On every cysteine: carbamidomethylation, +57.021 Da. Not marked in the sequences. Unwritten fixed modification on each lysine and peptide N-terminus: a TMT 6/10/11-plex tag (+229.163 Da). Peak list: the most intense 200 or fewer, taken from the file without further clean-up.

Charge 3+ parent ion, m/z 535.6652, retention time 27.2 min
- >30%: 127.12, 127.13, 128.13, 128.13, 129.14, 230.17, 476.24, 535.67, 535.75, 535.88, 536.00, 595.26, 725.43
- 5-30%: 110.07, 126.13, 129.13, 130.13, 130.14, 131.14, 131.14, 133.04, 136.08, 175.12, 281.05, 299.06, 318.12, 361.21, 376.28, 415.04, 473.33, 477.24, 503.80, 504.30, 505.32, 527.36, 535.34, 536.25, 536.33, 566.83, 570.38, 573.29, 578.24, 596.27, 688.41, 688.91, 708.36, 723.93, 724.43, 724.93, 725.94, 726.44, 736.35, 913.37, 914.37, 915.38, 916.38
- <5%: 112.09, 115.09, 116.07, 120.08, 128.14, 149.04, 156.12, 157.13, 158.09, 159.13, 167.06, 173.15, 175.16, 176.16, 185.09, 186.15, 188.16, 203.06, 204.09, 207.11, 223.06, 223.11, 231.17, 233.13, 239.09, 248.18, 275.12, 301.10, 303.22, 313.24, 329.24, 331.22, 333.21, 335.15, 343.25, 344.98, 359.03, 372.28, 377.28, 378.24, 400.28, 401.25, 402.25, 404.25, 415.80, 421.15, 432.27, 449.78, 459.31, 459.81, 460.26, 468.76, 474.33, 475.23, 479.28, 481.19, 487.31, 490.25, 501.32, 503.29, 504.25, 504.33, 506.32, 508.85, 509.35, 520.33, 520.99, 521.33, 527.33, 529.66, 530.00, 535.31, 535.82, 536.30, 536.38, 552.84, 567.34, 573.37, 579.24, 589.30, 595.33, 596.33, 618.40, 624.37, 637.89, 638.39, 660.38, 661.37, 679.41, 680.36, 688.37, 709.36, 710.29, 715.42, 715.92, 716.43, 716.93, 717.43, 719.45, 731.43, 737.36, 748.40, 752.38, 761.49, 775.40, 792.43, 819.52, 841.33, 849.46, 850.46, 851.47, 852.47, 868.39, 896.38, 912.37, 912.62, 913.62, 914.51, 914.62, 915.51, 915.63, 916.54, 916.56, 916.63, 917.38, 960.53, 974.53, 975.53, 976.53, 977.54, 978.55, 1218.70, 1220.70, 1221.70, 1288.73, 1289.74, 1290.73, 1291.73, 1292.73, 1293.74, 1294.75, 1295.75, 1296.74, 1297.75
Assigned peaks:
- 376.28: y1
- 473.33: y2
- 415.80: y3 2+
- 459.31: y4 2+
- 508.85: y5 2+
- 573.37: y6 2+
- 637.89: y7 2+
- 331.22: b1
- 460.26: b2
- 589.30: b3
- 688.37: b4
- 775.40: b5
- 566.83: b6 2+
- 303.22: a1
- 432.27: a2
- 529.66: precursor-H2O 3+
- 535.67: precursor 3+
- 230.17: tag ion
- 126.13: tag reporter
- 127.12: tag reporter
- 127.13: tag reporter
- 128.13: tag reporter
- 128.13: tag reporter
- 128.14: tag reporter
- 129.13: tag reporter
- 129.14: tag reporter
- 130.13: tag reporter
- 130.14: tag reporter
- 131.14: tag reporter
- 131.14: tag reporter
- 231.17: tag ion isotope
- 377.28: y1 isotope
- 459.81: y4 2+ isotope
- 474.33: y2 isotope
- 509.35: y5 2+ isotope
- 530.00: precursor-H2O 3+ isotope
- 567.34: b6 2+ isotope
- 638.39: y7 2+ isotope
Call: TEEVSKPK (fairly high)
Modified residues: only the fixed ones
Molecular formula: C63[13C]12H128N13[15N]3O21
Error: -1.0 ppm
Cleavages seen: 7 of 7
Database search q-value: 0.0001
Protein: Calpastatin (Cast, P51125)
Precursor neutral mass: 1603.974 Da

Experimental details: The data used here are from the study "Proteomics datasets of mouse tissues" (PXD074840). Sampled organism(s): Mus musculus. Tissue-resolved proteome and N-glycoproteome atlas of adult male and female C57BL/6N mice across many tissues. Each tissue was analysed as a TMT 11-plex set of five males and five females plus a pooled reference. Conditions of this sample: strain: C57BL/6N; sex: male and female mixed in TMT set. Digest: trypsin. These are HCD spectra acquired on Orbitrap Exploris 240.